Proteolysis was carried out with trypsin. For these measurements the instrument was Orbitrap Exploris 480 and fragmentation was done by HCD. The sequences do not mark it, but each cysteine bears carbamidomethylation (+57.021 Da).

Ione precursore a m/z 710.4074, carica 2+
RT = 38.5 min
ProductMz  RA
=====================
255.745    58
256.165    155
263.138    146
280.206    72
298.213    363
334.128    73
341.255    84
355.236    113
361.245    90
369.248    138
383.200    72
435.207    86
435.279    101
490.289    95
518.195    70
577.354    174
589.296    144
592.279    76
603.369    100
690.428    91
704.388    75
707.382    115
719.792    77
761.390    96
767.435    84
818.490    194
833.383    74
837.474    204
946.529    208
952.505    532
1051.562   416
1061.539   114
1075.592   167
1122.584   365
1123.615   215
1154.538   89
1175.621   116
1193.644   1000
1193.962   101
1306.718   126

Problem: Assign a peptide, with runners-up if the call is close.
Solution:
#1 ILAAVDSFLELTK (very strong)

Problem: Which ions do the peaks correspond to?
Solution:
mz,ion
256.165,internal-LAA
280.206,b3-18
298.213,b3
341.255,a4
355.236,internal-LAAV
361.245,y3
369.248,b4
490.289,y4
603.369,y5
837.474,y7
952.505,y8
1051.562,y9
1122.584,y10
1175.621,y11-18
1193.644,y11
1306.718,y12